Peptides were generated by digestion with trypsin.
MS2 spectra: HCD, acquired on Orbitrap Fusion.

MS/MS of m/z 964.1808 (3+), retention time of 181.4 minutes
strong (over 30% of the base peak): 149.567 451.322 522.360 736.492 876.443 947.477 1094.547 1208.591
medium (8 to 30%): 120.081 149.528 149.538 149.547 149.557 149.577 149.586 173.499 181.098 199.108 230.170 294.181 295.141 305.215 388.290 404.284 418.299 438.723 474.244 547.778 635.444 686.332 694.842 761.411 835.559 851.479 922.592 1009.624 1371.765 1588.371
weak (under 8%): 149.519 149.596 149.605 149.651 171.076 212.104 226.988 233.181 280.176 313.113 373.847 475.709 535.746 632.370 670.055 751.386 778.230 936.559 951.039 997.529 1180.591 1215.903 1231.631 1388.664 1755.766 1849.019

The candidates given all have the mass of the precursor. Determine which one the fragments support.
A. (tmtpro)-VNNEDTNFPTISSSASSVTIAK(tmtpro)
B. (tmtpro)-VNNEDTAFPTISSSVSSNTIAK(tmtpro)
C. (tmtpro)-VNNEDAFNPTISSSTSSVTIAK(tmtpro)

Answer C: (tmtpro)-VNNEDAFNPTISSSTSSVTIAK(tmtpro).

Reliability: 0.99
Peak identities: imm. F = 120.081 | internal PT-H2O = 181.098 | internal PT = 199.108 | internal NP = 212.104 | cleaved tag = 305.215 | b1 = 404.284 | y1 = 451.322 | y2 = 522.360 | b3 = 632.370 | y3 = 635.444 | y4 = 736.492 | b4 = 761.411 | y5 = 835.559 | b5 = 876.443 | y6 = 922.592 | b6 = 947.477 | y7 = 1009.624 | b7 = 1094.547 | a8 = 1180.591 | b8 = 1208.591 | y11 = 1371.765